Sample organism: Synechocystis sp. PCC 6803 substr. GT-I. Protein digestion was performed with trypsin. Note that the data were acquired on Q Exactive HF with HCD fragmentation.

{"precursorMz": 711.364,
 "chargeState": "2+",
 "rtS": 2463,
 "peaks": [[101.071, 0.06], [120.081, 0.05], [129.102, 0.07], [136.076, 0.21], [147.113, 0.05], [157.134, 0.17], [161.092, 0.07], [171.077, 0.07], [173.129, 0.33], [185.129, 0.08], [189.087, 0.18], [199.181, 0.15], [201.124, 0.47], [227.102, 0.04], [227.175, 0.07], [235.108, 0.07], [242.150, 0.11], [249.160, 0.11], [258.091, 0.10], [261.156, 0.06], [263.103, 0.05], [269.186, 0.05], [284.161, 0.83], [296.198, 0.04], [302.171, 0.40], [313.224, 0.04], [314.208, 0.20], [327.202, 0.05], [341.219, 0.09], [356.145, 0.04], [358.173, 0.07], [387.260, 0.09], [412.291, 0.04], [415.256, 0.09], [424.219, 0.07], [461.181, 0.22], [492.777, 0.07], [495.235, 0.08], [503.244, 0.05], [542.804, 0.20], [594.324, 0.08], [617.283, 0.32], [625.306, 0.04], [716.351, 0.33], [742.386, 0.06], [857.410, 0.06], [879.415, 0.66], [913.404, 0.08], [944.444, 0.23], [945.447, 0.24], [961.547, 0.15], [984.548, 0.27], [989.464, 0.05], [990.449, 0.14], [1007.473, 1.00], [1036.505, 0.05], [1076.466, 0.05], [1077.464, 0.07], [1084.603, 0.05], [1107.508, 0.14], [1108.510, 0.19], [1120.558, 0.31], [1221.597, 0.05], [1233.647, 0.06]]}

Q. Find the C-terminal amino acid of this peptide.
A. Alanine (A)

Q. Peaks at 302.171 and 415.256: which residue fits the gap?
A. Here the gap is 113.085, a match for leucine or isoleucine (L/I) with its residue mass of 113.084.

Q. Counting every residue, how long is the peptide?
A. Peptide length = 12 residues.

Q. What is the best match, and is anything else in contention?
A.
1. TSLIQYVRPC[+57.0215]NA - secure

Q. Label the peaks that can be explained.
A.
y8: 1007.47
b3-H2O: 284.16
y7: 879.42
internal SL: 201.12
b3: 302.17
y6: 716.35
internal SL-CO: 173.13
y5: 617.28
y9: 1120.56
y4: 461.18
Imm-Y: 136.08
internal SLI: 314.21
b2: 189.09
b8: 961.55
internal LI-CO: 199.18
y8-NH3: 990.45
internal IQ: 242.15
internal PC[+57.0215]: 258.09
b4: 415.26
a4: 387.26
a2: 161.09
b2-H2O: 171.08
internal LI: 227.18
Imm-Q: 101.07
y10: 1233.65
internal SLI-H2O: 296.20

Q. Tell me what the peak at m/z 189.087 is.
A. At m/z 189.087 the ion is b2, which denotes the first 2 residues (TS), charge 1+.

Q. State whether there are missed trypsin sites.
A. No site was missed.

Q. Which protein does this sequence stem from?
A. Slr0658 protein (slr0658, P74570), residues 320 to 331.

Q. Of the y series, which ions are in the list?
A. y4, y5, y6, y7, y8, y9 and y10.